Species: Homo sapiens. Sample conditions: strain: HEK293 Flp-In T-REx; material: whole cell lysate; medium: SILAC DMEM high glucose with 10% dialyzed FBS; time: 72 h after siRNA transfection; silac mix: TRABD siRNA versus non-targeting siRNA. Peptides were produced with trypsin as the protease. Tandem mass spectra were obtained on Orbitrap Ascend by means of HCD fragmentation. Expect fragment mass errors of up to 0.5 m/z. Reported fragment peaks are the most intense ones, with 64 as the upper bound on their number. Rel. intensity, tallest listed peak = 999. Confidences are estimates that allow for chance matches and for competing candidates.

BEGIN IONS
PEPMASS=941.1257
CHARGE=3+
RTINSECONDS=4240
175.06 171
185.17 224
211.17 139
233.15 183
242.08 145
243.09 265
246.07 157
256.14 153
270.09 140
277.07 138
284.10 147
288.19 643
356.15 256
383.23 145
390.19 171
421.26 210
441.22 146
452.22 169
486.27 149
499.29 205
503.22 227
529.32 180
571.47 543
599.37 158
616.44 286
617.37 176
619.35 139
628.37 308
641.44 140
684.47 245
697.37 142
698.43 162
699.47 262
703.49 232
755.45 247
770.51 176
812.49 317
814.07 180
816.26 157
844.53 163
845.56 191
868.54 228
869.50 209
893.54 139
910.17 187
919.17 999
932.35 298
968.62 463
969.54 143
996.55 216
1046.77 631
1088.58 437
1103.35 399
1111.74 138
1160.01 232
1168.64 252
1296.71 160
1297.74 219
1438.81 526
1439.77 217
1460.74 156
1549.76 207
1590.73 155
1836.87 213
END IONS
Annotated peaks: 185.17 (y1 +R(+10.01)), 284.10 (y2 +V), 499.29 (y5 +ASG), 628.37 (y6 +E), 699.47 (y7 +A), 812.49 (y8 +I), 1088.58 (y10 +FE), 1590.73 (y16), 1296.71 (y25++), 641.44 (b8), 616.44 (b12++), 996.55 (b20-H2O++)
Candidate: SAAPGSLGYQWLSDGSGVFEIAEASGVR(+10.01)
Conf.: 90%
Also possible: none close
Elemental formula: C118[13C]6H187N29[15N]4O42; Calculated mass: 2820.3594 Da; Precursor error: -1.5 ppm; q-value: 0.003; Source protein: Heat shock protein 75 kDa, mitochondrial (TRAP1, Q12931); Residues: 221-248; Observed mass: 2820.355 Da